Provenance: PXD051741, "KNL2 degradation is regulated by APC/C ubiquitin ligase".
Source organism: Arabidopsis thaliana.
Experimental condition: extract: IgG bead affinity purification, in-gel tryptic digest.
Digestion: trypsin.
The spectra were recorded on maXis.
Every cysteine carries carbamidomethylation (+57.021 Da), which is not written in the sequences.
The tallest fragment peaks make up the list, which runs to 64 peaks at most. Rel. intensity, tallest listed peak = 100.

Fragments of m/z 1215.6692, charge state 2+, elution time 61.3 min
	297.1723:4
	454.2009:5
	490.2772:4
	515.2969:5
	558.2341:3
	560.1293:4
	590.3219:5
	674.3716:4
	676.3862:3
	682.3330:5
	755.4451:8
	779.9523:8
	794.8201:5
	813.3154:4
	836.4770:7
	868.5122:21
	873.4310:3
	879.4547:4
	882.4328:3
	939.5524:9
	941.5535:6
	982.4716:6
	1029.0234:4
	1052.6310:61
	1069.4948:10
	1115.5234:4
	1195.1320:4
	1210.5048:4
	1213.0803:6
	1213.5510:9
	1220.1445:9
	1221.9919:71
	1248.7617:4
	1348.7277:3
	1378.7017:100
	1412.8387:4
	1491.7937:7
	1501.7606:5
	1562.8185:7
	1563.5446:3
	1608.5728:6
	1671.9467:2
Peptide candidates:
1. SEALLQLLALPVISPSAIEYM(ox)R (good)
Calculated monoisotopic mass: 2429.3240 Da; Explained intensity: 51%; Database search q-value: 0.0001
Fragment matches: 868.5122 = b(8), 939.5524 = b(9), 982.4716 = y(8), 1052.6310 = b(10), 1069.4948 = y(9), 1248.7617 = b(12), 1378.7017 = y(12), 1491.7937 = y(13), 1562.8185 = y(14)